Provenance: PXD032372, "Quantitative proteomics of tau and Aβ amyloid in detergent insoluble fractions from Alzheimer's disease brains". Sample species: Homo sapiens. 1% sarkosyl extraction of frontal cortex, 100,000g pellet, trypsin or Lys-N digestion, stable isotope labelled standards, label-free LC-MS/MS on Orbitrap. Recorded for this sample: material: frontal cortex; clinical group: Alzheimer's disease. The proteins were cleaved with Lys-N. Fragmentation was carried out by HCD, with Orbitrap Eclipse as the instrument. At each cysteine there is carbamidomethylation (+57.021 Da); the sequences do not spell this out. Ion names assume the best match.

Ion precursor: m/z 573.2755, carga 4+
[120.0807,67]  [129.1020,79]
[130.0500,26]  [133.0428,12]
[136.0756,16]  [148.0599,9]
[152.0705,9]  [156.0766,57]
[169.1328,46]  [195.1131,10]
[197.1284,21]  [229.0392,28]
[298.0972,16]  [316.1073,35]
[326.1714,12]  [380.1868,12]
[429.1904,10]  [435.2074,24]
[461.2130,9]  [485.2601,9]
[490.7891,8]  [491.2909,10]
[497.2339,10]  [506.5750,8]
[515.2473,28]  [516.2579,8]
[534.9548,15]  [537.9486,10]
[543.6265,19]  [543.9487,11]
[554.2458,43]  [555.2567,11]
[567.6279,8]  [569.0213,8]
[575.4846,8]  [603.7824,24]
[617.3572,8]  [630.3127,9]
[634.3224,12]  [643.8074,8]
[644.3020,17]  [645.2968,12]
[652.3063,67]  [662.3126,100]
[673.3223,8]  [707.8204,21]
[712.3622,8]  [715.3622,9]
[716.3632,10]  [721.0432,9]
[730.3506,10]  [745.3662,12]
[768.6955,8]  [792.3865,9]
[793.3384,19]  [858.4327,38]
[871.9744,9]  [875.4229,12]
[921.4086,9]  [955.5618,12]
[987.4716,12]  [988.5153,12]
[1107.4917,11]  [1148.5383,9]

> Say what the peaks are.
156.0766: y1 +H, 316.1073: y2 +C, 429.1904: y3 +I, 461.2130: y7++, 1107.4917: y9 +GE, 554.2458: y9++, 603.7824: y10++ +V, 652.3063: y11++ +P, 435.2074: y11+++, 515.2473: b4, 662.3126: b5 +F, 380.1868: b6++ +P, 858.4327: b7 +V, 987.4716: b8 +E, 298.0972: y2-H2O, 707.8204: y12-H2O++, 497.2339: b4-H2O, 644.3020: b5-H2O, 634.3224: a5, 569.0213: p-NH3++++, 169.1328: internal PV-CO, 197.1284: internal PV, 326.1714: internal PVE, 120.0807: imm F, 133.0428: imm C(cam), 136.0756: imm Y

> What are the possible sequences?
KEQEFPVEPVGEKSNYICH
Chance of being right: 99%

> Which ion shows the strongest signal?
m/z 662.3126: b5, the first 5 residues (KEQEF), charge 1+.

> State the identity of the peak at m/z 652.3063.
Peak m/z 652.3063 -> y11++: the last 11 residues (PVGEKSNYICH), charge 2+.